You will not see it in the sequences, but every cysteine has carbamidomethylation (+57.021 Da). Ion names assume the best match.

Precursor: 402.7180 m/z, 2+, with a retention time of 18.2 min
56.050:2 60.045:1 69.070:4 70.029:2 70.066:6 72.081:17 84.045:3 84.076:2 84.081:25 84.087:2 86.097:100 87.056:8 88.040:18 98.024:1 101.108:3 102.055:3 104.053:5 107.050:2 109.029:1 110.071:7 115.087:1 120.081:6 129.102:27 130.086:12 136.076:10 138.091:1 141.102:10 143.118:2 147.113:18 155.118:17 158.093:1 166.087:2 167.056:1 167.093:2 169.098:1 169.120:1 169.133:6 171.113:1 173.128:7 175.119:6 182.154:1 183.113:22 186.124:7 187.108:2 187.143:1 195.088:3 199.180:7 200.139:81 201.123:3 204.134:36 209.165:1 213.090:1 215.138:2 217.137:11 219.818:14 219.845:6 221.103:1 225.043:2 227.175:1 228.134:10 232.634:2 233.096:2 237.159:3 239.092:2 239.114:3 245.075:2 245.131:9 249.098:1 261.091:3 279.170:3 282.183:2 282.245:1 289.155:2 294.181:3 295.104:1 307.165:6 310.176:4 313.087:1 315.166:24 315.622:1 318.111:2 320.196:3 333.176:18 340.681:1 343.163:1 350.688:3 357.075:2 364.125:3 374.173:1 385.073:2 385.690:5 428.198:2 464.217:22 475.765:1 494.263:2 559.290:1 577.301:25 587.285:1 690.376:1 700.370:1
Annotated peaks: 84.045 -> imm(E-H2O) | 84.081 -> imm(K-NH3) | 86.097 -> imm(L/I) | 87.056 -> a(1) | 101.108 -> imm(K) | 102.055 -> imm(E) | 104.053 -> imm(M) | 129.102 -> y(1)-H2O | 130.086 -> y(1)-NH3 | 147.113 -> y(1) | 186.124 -> y(2)-H2O | 187.108 -> y(2)-NH3 | 199.180 -> internal-IL-CO | 200.139 -> a(2) | 204.134 -> y(2) | 217.137 -> internal-LM-CO | 227.175 -> internal-IL | 228.134 -> b(2) | 233.096 -> internal-ME-CO | 245.131 -> internal-LM | 261.091 -> internal-ME | 289.155 -> y(5)++ | 315.166 -> y(3)-H2O | 318.111 -> internal-MEG | 333.176 -> y(3) | 374.173 -> internal-LME | 464.217 -> y(4) | 559.290 -> y(5)-H2O | 577.301 -> y(5)
Sequences that fit: {"NILMEGK": "high"}
Modified residues: none | Chemical formula: C34H61N9O11S | Precursor mass error: +0.4 ppm | Intensity explained: 64% | Observed mass: 803.421 Da

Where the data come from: Source organism: Plasmodium falciparum 3D7. Conditions of this sample: material: parasite lysate (asexual erythrocytic stages); genotype: GFP-expressing control; treatment: GFP-Trap immunoprecipitation; time: asynchronous culture; medium: RPMI 1640-albumax with human erythrocytes; extract: GFP-Trap eluate, in-gel tryptic digest. The protease here was trypsin. Mass spectrometer Q Exactive HF, fragmentation HCD.